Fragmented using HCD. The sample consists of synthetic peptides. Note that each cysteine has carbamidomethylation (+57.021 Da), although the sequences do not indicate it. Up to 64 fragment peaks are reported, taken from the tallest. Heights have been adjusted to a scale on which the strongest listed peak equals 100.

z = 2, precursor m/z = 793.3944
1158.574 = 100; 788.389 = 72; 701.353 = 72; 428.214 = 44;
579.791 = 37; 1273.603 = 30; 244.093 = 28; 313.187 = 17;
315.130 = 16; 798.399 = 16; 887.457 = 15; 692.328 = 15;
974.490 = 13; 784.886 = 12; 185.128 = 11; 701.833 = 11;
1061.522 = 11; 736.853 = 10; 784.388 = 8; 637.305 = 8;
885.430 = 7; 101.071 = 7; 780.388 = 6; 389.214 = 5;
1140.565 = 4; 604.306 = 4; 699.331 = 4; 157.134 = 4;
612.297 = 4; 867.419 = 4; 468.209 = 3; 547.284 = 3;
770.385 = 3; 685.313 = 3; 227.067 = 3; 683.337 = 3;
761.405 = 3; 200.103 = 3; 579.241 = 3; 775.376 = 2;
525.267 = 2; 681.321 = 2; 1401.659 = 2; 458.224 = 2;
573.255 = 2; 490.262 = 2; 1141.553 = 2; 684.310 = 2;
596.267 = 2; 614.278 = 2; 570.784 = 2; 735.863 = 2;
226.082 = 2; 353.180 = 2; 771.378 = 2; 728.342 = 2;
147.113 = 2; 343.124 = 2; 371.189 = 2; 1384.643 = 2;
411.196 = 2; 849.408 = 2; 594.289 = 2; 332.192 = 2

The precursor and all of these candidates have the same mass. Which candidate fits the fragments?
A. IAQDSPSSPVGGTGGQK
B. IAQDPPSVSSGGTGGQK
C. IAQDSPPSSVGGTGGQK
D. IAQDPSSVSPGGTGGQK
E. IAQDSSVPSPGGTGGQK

D

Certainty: firm
Fragment annotation:
mz,ion
1158.574,y13
788.389,y9
701.353,y8
428.214,b4
579.791,y13 2+
1273.603,y14
244.093,QD internal
313.187,b3
315.130,AQD internal
798.399,b8
887.457,y10
692.328,y15-H2O 2+
974.490,y11
784.886,precursor-NH3 2+
185.128,b2
1061.522,y12
736.853,y16 2+
784.388,precursor-H2O 2+
637.305,y14 2+
885.430,b9
101.071,immonium Q
780.388,b8-H2O
389.214,y4
1140.565,y13-H2O
604.306,y7
699.331,b7
157.134,a2
612.297,b6
867.419,b9-H2O
547.284,y6
770.385,y9-H2O
200.103,AQ internal
525.267,b5
681.321,b7-H2O
1401.659,y15
458.224,PSSVS internal
490.262,y5
1141.553,y13-NH3
570.784,y13-H2O 2+
728.342,y16-NH3 2+
147.113,y1
1384.643,y15-NH3
594.289,b6-H2O
332.192,y3